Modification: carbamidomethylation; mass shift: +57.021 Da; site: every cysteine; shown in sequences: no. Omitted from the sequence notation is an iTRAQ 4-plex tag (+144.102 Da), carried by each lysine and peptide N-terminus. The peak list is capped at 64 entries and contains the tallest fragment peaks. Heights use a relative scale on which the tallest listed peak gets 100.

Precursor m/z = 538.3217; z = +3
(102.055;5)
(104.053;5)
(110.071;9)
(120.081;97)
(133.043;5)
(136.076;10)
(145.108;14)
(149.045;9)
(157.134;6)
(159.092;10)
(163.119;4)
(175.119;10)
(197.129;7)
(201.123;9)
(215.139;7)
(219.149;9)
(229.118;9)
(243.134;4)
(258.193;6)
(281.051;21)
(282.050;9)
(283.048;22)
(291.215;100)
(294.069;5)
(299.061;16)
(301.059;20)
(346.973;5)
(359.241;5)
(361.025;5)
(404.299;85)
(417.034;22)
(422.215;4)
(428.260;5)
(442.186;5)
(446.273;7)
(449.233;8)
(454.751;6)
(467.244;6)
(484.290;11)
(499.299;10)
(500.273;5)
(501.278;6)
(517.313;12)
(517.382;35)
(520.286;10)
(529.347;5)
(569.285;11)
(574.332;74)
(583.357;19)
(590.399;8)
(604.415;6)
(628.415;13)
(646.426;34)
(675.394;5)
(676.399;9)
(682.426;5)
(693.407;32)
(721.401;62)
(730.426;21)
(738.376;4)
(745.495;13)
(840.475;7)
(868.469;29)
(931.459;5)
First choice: LTSAGFFVELLK (confidence 0.99)
Formula: C72[13C]6H125N15[15N]2O19
Precursor error: -2.9 ppm
Share of listed intensity explained: 65%
Protein match: Maestro heat-like repeat family member 8 (Mroh8, E9PYI4)
Location: 742-753
Organism: Mus musculus
Stretches of unproven order: none
Peak identities: imm E (102.055); imm F (120.081); intact tag (145.108); internal VE-CO (201.123); internal EL-CO (215.139); internal VE (229.118); internal EL (243.134); b1 (258.193); y1 (291.215); b2 (359.241); y2 (404.299); b3-H2O (428.260); b3 (446.273); b4-H2O (499.299); b4 (517.313); y3 (517.382); b5 (574.332); y4-H2O (628.415); y4 (646.426); a6 (693.407); b6 (721.401); y5 (745.495); a7 (840.475); b7 (868.469)

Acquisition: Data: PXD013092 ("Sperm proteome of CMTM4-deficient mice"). organism=Mus musculus. Recorded for this sample: material: sperm; itraq mix: Cmtm4 knockout and wild type. Protein digestion was performed with trypsin. The spectra were recorded on Q Exactive.